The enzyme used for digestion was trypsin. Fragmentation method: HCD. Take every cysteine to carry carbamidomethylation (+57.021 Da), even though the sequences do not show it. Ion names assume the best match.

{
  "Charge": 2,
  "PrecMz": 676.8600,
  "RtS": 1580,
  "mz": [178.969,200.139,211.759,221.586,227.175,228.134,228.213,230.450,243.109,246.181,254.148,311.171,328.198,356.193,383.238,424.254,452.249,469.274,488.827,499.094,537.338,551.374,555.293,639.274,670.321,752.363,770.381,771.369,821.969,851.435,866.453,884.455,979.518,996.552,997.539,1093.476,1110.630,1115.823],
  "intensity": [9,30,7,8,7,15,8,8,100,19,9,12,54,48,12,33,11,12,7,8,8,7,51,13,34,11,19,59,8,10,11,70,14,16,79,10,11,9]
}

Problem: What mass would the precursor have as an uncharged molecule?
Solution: Multiplying (m/z − 1.00728) by 2 gives a neutral mass of 1351.705 Da.

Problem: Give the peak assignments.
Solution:
y2 +VK 246.181
y3 +H 383.238
y5 +N[+0.9840]G 555.293
y6 +D 670.321
y7 +T 771.369
y8 +L 884.455
y9 +L 997.539
y10 +I 1110.630
b3 +GAN 243.109
b4 +I 356.193
b5 +L 469.274
y8-H2O 866.453
y9-H2O 979.518
b5-NH3 452.249
a4 328.198
int NI-CO 200.139
int IL 227.175
int NI 228.134

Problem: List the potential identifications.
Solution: GANILLTDN[+0.9840]GHVK
How sure: very likely, 85%
Not ruled out: GANILLTDHGDVK, long shot, 15%
More than one sequence is compatible with the scan.

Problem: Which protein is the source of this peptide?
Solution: Mitogen-activated protein kinase kinase kinase kinase 3 (MAP4K3, Q8IVH8), residues 139 to 151.

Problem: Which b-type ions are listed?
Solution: b3, b4 and b5.